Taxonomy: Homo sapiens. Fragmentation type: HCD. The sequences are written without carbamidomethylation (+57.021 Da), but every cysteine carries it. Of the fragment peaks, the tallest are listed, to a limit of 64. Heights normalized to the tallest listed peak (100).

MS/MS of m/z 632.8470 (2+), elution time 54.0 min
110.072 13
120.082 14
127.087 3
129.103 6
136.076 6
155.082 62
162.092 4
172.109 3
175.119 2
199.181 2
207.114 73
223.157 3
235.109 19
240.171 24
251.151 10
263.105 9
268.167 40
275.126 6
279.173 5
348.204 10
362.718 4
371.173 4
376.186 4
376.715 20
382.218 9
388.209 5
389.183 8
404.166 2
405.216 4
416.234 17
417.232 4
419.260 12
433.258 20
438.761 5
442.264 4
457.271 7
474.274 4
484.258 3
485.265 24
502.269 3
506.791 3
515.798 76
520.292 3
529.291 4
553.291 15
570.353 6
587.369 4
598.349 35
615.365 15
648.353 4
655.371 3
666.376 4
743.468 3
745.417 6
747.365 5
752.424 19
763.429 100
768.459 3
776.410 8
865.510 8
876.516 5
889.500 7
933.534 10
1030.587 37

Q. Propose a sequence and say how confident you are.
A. SFPGIPLHHIF, near certain

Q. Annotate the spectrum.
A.
110.072,imm(H)
120.082,imm(F)
127.087,internal-PG-CO
155.082,internal-PG
207.114,a2
223.157,internal-LH-CO
235.109,b2
251.151,internal-LH
268.167,internal-PGI
275.126,internal-HH
279.173,y2
348.204,internal-PLH
371.173,b4-H2O
382.218,y6²⁺
388.209,internal-LHH
389.183,b4
416.234,y3
438.761,y7²⁺
474.274,a5
484.258,b5-H2O
485.265,internal-PLHH
502.269,b5
515.798,y9²⁺
553.291,y4
598.349,internal-PLHHI
615.365,internal-PGIPLH
666.376,y5
763.429,y6
876.516,y7
933.534,y8
1030.587,y9

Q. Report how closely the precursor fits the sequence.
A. The deviation from the calculated m/z of 632.8455 is +2.4 ppm.

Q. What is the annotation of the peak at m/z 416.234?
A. At m/z 416.234: y3, corresponding to the last 3 residues (HIF), charge 1+.

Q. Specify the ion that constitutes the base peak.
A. For m/z 763.429, the assignment is y6: the last 6 residues (PLHHIF), charge 1+.

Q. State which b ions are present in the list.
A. b2, b4 and b5.